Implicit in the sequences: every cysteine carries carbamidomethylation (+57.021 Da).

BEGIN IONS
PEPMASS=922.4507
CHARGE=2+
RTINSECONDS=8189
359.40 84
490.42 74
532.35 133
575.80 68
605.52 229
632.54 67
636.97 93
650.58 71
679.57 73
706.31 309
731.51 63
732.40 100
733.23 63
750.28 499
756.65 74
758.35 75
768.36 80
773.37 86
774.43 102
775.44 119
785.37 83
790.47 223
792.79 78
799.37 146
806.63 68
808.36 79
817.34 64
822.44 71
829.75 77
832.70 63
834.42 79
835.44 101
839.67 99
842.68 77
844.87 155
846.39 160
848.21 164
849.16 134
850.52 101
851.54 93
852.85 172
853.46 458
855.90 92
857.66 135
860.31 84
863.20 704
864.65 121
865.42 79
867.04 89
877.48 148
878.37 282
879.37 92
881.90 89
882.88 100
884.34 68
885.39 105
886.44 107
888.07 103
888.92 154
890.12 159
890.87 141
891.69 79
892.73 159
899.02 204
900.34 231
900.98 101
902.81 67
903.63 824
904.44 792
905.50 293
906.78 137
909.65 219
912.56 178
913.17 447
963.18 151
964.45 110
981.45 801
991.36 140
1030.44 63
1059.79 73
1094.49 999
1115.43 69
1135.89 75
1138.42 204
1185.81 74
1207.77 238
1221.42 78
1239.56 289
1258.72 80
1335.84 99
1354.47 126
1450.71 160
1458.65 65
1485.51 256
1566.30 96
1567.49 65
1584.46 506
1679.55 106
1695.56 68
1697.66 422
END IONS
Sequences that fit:
1. DMFDQIIQFTDMVIK 99%
Formula: C83H130N18O25S2
Matched intensity: 44%
Bond coverage: 13 of 14
Protein's organism: Saccharomyces cerevisiae
Labelled peaks: 359.40 = y3, 490.42 = y4, 636.97 = b5, 706.31 = y6, 732.40 = b6-H2O, 750.28 = b6, 799.37 = y13 2+, 835.44 = y7-H2O or a7, 846.39 = b7-NH3, 853.46 = y7, 863.20 = b7, 913.17 = precursor-H2O 2+, 964.45 = y8-NH3, 981.45 = y8, 991.36 = b8, 1094.49 = y9, 1138.42 = b9, 1207.77 = y10, 1221.42 = b10-H2O, 1239.56 = b10, 1335.84 = y11, 1354.47 = b11, 1450.71 = y12, 1485.51 = b12, 1584.46 = b13, 1697.66 = b14

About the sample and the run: This one is from Saccharomyces cerevisiae. Experimental condition: run type: fraction series; material: mother cells; time: one synchronized cell cycle from virgin G1 cells; fraction: 1. Digestion: trypsin. Measurements were performed with LTQ Orbitrap as the instrument. Fragments were measured at unit resolution, so match them within 0.5 m/z.